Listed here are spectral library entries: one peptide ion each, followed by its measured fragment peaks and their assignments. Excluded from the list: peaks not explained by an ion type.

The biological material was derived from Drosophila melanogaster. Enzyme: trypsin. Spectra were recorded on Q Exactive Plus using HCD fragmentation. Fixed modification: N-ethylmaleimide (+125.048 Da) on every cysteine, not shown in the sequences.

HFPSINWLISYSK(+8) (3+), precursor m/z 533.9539
120.081 15 imm(F)
136.076 15 imm(Y)
137.117 13 y1-H2O
155.127 9 y1
159.092 95 imm(W)
173.129 15 internal SI-CO
199.181 12 internal LI-CO
201.124 14 internal SI
224.149 9 y2-H2O
227.176 6 internal LI
242.159 29 y2
257.140 16 a2
285.135 48 b2
405.223 17 y3
412.219 13 internal PSIN
433.205 5 b7-NH3++
451.210 11 b4-H2O
469.218 19 b4
492.255 55 y4
528.277 7 precursor-NH3+++
564.294 7 b5-H2O
582.305 18 b5
605.339 100 y5
696.347 60 b6
718.423 45 y6
882.426 26 b7
904.502 16 y7
995.507 6 b8
Probability correct: 99%

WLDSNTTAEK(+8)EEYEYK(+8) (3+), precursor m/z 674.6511
155.127 15 y1
159.092 46 imm(W)
201.124 5 internal LD-CO
229.119 9 internal LD
272.176 55 a2
300.169 10 b2
318.191 30 y2
429.223 3 y3-H2O
447.234 4 y3
602.789 4 y9++
610.296 6 y4
653.314 7 y10++
668.973 32 precursor-NH3+++
703.839 7 y11++
739.340 5 y5
760.858 8 y12++
795.868 3 y13-NH3++
804.375 26 y13++
844.369 4 b14-NH3++
852.882 11 b14++
861.888 100 y14++
868.381 10 y6
909.424 5 y15-H2O++
918.430 52 y15++
1004.491 8 y7
1133.535 7 y8
1204.572 10 y9
1305.619 9 y10
Probability correct: 99%

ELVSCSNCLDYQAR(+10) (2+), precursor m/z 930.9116
136.076 30 imm(Y)
185.128 20 y1
185.165 14 internal LV-CO
187.108 9 internal VS
213.160 13 internal LV
215.139 62 a2
225.124 17 b2-H2O
243.134 100 b2
256.165 18 y2
288.102 10 internal SC-CO
316.096 9 internal SC
324.192 14 b3-H2O
342.203 12 b3
384.224 21 y3
411.224 15 b4-H2O
547.287 37 y4
662.314 34 y5
716.797 5 y10++
775.399 24 y6
809.847 6 y12++
1003.454 25 y7
1117.498 29 y8
1204.529 54 y9
1432.587 39 y10
1519.620 97 y11
1618.689 18 y12
Probability correct: 99%

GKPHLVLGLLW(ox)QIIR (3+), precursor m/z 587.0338
143.118 13 internal LG-CO
159.092 8 imm(W)
171.113 10 internal LG
175.119 27 y1
185.165 23 internal LV-CO
186.124 9 b2
199.181 12 internal LL-CO
213.160 16 internal LV
227.176 9 internal LL
235.119 17 internal PH
288.203 17 y2
316.166 8 internal LW(ox)
366.214 18 y5++
401.288 28 y3
422.756 8 y6++
447.272 10 internal PHLV
458.293 22 b9++
514.836 8 b10++
529.347 68 y4
560.358 9 internal PHLVL
617.378 10 internal PHLVLG
632.390 10 b6
731.420 100 y5
802.495 20 b8
844.502 34 y6
915.578 45 b9
1014.613 15 y8
1028.664 24 b10
Probability correct: 90%